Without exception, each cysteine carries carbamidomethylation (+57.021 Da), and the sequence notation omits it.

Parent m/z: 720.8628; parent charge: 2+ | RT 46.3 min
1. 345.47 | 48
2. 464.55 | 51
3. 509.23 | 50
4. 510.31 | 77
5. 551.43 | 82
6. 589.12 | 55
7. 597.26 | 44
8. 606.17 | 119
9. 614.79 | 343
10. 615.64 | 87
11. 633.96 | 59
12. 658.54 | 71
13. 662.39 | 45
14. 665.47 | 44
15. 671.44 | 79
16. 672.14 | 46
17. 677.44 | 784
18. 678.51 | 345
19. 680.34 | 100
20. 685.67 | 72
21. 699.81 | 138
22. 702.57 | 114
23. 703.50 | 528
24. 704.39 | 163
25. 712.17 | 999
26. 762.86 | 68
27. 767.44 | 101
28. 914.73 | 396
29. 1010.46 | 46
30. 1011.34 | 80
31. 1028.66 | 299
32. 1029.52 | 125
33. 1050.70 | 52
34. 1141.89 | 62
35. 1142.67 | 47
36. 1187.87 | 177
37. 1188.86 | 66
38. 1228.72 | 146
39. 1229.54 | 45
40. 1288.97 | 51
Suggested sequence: VLSLNFSECHTK[Label:13C(6)]
Assignment confidence: 99%
Could also be: none
PTMs: a heavy SILAC label on K12 | Elemental formula: C56[13C]6H99N17O20S | Theoretical neutral mass: 1439.7174 Da | Explained intensity: 52% | Bond coverage: 10 of 11 | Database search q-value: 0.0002 | From protein: Ras GTPase-activating protein-binding protein 2 (G3bp2, P97379) | Location: 65-76
Ions assigned:
y_4	551.43
y_5	680.34
y_6	767.44
y_7	914.73
y_8	1028.66
y_10	1228.72
y_10^2	614.79
y_11^2	671.44
b_9	1050.70
b_10	1187.87
b_11	1288.97
y_8-H2O	1010.46
y_10-H2O^2	606.17
b_5-NH3	510.31
parent-H2O^2	712.17
y_8 13C	1029.52
b_10 13C	1188.86
y_10 13C	1229.54

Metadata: Species: Mus musculus. The study asks which proteins are induced by TGFβ in the mouse pituitary cell line TtT/GF, which has folliculostellate and pericyte-like properties. SILAC was used: vehicle-treated cells in light medium were mixed with heavy-labelled cells treated with TGFβ or with the TGFβ receptor I inhibitor SB431542, in three experiments, with fractionated samples measured twice. Conditions of this sample: strain: TtT/GF; material: cultured cells; silac mix: vehicle (light) and TGFβ (heavy); fraction: fraction 15. The proteins were cleaved with trypsin. The spectra were recorded on LTQ Orbitrap. Fragment m/z values are accurate only to about 0.5.